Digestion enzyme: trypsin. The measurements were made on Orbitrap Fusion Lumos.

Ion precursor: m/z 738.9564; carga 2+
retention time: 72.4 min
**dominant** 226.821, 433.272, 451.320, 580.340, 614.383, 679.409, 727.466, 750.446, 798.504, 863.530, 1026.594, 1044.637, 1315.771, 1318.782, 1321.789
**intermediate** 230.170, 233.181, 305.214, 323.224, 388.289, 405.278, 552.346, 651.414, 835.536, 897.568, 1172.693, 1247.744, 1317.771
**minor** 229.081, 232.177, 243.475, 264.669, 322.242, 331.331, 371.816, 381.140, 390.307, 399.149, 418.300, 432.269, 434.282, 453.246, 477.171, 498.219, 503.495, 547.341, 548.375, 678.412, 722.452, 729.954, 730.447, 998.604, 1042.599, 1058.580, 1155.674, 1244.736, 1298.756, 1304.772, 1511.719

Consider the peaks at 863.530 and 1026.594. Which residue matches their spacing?
The match is tyrosine (Y): gap 163.064, residue mass 163.063.

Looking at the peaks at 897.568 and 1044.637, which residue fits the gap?
It works out to 147.069, which fits phenylalanine (F) (residue mass 147.068).

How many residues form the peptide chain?
Residue count: 7.

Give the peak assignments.
451.320 y_1 +K(+304.21), 614.383 y_2 +Y, 727.466 y_3 +L, 798.504 y_4 +A, 897.568 y_5 +V, 1044.637 y_6 +F, 433.272 b_1 +(+304.21)-Q, 580.340 b_2 +F, 679.409 b_3 +V, 750.446 b_4 +A, 863.530 b_5 +L, 1026.594 b_6 +Y, 405.278 a_1, 552.346 a_2, 651.414 a_3, 722.452 a_4, 835.536 a_5, 998.604 a_6, 729.954 precursor-H2O 2+, 730.447 precursor-NH3 2+, 305.214 cleaved tag

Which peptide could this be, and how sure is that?
#1 (+304.21)-QFVALYK(+304.21) | very strong

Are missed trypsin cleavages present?
None present.

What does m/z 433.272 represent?
The identity of the m/z 433.272 peak is b_1: the first residue (Q), charge 1+.

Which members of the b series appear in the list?
b1, b2, b3, b4, b5 and b6.

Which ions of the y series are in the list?
y1, y2, y3, y4, y5 and y6.